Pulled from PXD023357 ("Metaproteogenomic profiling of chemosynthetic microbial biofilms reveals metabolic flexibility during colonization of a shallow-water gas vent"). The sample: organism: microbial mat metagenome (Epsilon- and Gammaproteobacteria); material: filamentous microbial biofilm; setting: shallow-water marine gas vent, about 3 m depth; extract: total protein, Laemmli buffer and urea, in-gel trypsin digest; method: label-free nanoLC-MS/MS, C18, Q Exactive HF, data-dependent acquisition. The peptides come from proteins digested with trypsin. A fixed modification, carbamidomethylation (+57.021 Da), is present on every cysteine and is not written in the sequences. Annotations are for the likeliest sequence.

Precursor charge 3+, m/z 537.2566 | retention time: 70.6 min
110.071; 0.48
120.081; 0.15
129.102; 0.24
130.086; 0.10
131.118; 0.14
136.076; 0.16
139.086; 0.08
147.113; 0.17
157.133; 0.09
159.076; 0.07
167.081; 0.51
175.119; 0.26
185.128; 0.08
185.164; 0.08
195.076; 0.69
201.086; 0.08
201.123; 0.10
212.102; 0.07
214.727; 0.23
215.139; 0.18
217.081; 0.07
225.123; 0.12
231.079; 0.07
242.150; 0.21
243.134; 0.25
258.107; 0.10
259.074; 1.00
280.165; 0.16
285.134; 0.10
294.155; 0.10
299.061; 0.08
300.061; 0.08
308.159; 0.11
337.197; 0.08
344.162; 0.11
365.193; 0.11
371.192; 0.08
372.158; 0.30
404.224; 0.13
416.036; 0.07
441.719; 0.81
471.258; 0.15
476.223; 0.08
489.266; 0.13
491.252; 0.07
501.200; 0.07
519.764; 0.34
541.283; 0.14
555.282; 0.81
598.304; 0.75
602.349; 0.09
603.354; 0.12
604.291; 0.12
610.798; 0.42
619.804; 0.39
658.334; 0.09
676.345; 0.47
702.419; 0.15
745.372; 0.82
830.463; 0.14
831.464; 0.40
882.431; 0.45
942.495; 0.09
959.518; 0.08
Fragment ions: y1 +R (175.119); y3 +QT (404.224); y4 +H (541.283); y5 +G (598.304); y6 +F (745.372); y7 +H (882.431); y7^2 (441.719); y8^2 +V (491.252); y9^2 +G (519.764); y10^2 +A (555.282); y11^2 +E (619.804); y12^2 +L (676.345); b2 +(-17.03)-QM(+15.99) (259.074); b3 +L (372.158); b4 +E (501.200); y11-H2O^2 (610.798); b2-CH4SO (195.076); b3-CH4SO (308.159); a2 (231.079); a3 (344.162); int(EA) (201.086); int(LE-CO) (215.139); int(LE-H2O) (225.123); int(LE) (243.134); int(EAG) (258.107); int(HF) (285.134); int(GVH) (294.155); int(AGVH) (365.193); int(LEAG) (371.192); immonium H (110.071); immonium F (120.081)
Best match: (-17.03)-QM(+15.99)LEAGVHFGHQTR
ID confidence: very strong, 99%
Mods: cyclisation to pyroglutamate on the N-terminus and oxidation on M2; Molecular formula: C69H104N22O21S; Bond coverage: 11 of 13; Neutral mass: 1608.748 Da